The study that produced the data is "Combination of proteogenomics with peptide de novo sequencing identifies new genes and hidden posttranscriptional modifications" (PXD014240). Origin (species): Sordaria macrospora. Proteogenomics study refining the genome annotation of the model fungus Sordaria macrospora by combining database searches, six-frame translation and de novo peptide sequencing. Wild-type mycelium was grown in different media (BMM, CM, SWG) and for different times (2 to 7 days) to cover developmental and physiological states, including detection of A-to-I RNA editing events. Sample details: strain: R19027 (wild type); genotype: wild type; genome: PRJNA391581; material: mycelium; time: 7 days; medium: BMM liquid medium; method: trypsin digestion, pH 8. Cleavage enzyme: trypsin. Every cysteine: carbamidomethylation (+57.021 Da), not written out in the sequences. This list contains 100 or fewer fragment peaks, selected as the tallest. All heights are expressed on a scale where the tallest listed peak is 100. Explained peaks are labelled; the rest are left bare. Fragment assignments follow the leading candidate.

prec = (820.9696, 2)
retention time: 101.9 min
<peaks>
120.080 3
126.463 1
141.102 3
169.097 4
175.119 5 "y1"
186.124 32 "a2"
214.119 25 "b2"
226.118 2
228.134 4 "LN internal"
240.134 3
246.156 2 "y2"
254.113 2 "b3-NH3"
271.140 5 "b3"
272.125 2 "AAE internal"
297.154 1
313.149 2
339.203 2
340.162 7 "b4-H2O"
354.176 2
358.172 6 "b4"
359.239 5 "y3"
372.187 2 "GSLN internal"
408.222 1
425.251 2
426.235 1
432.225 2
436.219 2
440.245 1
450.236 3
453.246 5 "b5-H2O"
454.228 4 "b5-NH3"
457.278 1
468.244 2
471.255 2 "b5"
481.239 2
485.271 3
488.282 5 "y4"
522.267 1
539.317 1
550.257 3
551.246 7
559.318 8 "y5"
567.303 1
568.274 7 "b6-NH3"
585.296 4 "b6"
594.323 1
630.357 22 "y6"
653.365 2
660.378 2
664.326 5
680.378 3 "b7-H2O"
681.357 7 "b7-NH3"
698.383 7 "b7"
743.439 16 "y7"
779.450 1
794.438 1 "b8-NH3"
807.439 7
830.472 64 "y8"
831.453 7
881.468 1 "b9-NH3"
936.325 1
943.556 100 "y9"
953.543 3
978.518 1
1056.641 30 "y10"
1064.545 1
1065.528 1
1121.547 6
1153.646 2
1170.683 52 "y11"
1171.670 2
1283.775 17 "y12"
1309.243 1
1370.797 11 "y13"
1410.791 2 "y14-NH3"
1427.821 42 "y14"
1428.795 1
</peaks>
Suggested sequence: NVGSLNILSIAAELAR
Assignment confidence: confident, 99%
PTMs: none; Explained intensity: 84%; Bonds covered: 14 of 15; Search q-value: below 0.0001; Precursor neutral mass: 1639.925 Da; Residues the ladder does not order: N1-V2